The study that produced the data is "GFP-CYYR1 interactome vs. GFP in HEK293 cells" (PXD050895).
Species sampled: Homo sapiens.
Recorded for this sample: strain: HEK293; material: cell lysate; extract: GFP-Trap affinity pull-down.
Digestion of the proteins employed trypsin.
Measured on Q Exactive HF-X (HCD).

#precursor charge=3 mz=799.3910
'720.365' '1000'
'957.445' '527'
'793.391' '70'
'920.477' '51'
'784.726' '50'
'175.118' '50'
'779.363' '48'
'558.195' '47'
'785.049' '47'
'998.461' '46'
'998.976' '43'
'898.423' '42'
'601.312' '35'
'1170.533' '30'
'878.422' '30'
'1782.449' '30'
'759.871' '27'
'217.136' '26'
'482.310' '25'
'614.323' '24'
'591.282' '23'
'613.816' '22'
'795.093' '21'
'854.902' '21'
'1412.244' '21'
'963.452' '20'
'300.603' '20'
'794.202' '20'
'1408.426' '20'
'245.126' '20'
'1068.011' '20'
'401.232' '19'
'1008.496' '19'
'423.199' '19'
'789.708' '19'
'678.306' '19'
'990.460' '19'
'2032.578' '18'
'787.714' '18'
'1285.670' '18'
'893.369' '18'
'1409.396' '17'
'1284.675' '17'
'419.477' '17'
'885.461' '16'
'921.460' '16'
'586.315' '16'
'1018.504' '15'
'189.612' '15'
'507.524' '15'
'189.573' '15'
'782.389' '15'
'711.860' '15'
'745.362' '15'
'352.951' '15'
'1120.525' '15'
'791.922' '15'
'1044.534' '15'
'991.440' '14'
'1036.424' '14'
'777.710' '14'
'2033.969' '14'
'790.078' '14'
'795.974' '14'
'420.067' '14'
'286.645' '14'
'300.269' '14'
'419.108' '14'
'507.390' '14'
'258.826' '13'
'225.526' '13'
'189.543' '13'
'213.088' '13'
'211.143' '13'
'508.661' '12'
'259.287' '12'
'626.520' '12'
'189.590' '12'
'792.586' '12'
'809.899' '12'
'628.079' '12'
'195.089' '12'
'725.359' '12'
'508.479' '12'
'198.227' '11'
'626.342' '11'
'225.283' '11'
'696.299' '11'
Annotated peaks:
mz,ion
175.118,y1 +R
591.282,y7
678.306,y8 +S
779.363,y9 +T
878.422,y10 +V
1170.533,y12 +YE
720.365,y14++ +LR
854.902,y17++ +GPD
898.423,y18++ +S
998.461,y20++ +AE
401.232,b3 +MIR
601.312,b5 +AE
745.362,b7 +SG
957.445,b9 +PD
613.816,b11++ +LR
759.871,b13++ +YE
2033.969,b20
1068.011,b21++ +T
245.126,y2-NH3
990.460,y11-NH3
711.860,y14-NH3++
1008.496,b20-H2O++
217.136,a2
793.391,p-H2O+++
614.323,b11++ isotope
Plausible peptides:
  MIRAESGPDLRYEVTSGGGGTSR [99%]
Explained intensity: 66%
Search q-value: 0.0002
Protein: Desmoplakin (DSP, P15924)
Taxon: Homo sapiens
Neutral mass: 2395.151 Da